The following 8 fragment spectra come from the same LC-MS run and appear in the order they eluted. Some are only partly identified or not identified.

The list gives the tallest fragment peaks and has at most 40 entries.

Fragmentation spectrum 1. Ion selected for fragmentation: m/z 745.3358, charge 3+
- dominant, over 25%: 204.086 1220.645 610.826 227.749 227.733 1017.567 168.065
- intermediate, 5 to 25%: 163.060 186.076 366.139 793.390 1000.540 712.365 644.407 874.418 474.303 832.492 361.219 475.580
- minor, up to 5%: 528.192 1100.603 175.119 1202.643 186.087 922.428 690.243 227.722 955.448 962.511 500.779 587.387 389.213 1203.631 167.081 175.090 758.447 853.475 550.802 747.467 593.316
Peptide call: AN(+1216.42)STGILSVR
Assignment confidence: 90%
Fragment ions: HexNAc-2H2O oxonium (168.07), y1 (175.12), HexNAc-H2O oxonium (186.08), b2 (186.09), HexNAc oxonium (204.09), y3 (361.22), HexHexNAc oxonium (366.14), y4 (474.30), Hex2HexNAc oxonium (528.19), y5 (587.39), Y1²⁺ (610.83), y6 (644.41), Y2²⁺ (712.37), Y3²⁺ (793.39), y8 (832.49), Y4²⁺ (874.42), Y5²⁺ (955.45), Y0 (1017.57), Y1 (1220.65)

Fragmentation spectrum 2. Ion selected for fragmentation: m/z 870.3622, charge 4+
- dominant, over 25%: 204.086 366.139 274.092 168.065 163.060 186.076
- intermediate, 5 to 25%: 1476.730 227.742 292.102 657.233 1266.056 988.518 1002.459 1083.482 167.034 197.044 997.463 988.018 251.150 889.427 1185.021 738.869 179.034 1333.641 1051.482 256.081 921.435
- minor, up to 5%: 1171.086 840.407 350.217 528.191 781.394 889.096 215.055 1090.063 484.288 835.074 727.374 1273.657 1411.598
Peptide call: unidentified

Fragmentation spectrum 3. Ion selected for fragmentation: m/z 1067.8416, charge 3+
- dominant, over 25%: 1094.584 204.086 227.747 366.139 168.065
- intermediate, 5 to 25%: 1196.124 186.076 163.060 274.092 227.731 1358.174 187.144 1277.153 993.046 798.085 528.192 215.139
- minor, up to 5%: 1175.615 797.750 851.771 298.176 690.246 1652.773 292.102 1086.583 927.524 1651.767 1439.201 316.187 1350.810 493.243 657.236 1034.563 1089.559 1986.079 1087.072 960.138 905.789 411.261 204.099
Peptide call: TLTLVENRPIQLNC(+57.02)SVK, glycosylated (about 1216 Da of glycan, composition uncertain)
Assignment confidence: 90%
Fragment ions: HexNAc-2H2O oxonium (168.07), HexNAc-H2O oxonium (186.08), a2 (187.14), HexNAc oxonium (204.09), b2 (215.14), b3-H2O (298.18), b3 (316.19), HexHexNAc oxonium (366.14), b4-H2O (411.26), y4 (493.24), Hex2HexNAc oxonium (528.19), Y2³⁺ (797.75), Y2³⁺+i (798.09), Y3³⁺ (851.77), Y4³⁺ (905.79), b8 (927.52), Y0²⁺ (993.05), Y1²⁺ (1094.58), Y2²⁺ (1196.12), Y3²⁺ (1277.15), Y4²⁺ (1358.17), Y5²⁺ (1439.20)

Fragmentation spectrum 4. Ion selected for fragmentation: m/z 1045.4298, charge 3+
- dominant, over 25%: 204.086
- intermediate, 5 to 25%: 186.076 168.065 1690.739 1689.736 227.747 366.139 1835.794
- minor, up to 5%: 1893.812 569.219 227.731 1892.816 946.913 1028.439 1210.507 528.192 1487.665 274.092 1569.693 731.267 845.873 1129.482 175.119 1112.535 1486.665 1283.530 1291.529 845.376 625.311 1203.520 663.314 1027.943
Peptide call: unidentified

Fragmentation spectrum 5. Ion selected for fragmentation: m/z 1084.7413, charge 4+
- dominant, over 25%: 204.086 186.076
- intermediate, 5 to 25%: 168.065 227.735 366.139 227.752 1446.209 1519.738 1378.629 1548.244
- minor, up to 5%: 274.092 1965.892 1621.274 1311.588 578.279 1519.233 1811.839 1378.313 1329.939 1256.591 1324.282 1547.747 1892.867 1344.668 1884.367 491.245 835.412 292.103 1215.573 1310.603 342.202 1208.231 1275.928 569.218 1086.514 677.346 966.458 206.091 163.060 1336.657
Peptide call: DIILHSTGHNISSVTFMSAVSSQEK with an N-glycan of about 1648 Da, composition not settled
Assignment confidence: 90%
Fragment ions: HexNAc-2H2O oxonium (168.07), HexNAc-H2O oxonium (186.08), HexNAc oxonium (204.09), b3 (342.20), HexHexNAc oxonium (366.14), y4 (491.25), y5 (578.28), y6 (677.35), y8 (835.41), y9 (966.46), Y0²⁺ (1344.67), Y1²⁺ (1446.21), Y1+Fuc²⁺ (1519.23), Y1+Fuc²⁺+i (1519.74), Y2²⁺ (1547.75), Y2²⁺+i (1548.24)

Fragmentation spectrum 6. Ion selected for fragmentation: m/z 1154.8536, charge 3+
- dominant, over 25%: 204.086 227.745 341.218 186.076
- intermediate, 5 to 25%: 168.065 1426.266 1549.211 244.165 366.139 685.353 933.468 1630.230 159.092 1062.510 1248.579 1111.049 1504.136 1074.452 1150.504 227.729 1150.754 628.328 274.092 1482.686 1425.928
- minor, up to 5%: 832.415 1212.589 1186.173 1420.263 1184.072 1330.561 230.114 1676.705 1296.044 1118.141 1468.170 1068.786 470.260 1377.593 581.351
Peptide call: not identified

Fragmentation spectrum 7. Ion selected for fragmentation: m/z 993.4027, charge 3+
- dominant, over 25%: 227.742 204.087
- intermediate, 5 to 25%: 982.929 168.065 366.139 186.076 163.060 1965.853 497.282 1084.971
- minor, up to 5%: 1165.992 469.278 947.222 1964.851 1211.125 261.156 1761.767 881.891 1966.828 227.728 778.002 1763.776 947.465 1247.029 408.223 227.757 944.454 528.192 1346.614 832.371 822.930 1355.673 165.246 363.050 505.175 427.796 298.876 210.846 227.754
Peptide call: AC(+57.02)N(+1216.42)ATNWIEYMFNK
Assignment confidence: 90%
Fragment ions: HexNAc-2H2O oxonium (168.07), HexNAc-H2O oxonium (186.08), HexNAc oxonium (204.09), y2 (261.16), HexHexNAc oxonium (366.14), y3 (408.22), Hex2HexNAc oxonium (528.19), y7 (944.45), Y1²⁺ (982.93), Y0 (1761.77), Y1 (1964.85), Y1+i (1965.85)

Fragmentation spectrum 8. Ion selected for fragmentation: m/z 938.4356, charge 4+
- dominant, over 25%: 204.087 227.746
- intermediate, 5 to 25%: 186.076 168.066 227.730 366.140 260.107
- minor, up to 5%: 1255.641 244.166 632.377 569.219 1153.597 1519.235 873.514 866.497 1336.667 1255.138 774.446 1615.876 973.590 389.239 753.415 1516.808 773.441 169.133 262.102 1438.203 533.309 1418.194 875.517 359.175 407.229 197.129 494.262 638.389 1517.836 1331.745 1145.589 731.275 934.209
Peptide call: LDPVSLQILQTWNTSYPK, glycosylated (about 1648 Da of glycan, composition uncertain)
Assignment confidence: 90%
Fragment ions: HexNAc-2H2O oxonium (168.07), int. PV-CO (169.13), HexNAc-H2O oxonium (186.08), int. PV (197.13), HexNAc oxonium (204.09), y2 (244.17), HexHexNAc oxonium (366.14), y3 (407.23), y4 (494.26), int. PVSLQI (638.39), b7 (753.42), b8 (866.50), Y1²⁺ (1153.60), Y2²⁺ (1255.14), Y2²⁺+i (1255.64)

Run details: For digestion, trypsin was used. Spectra were acquired by HCD fragmentation.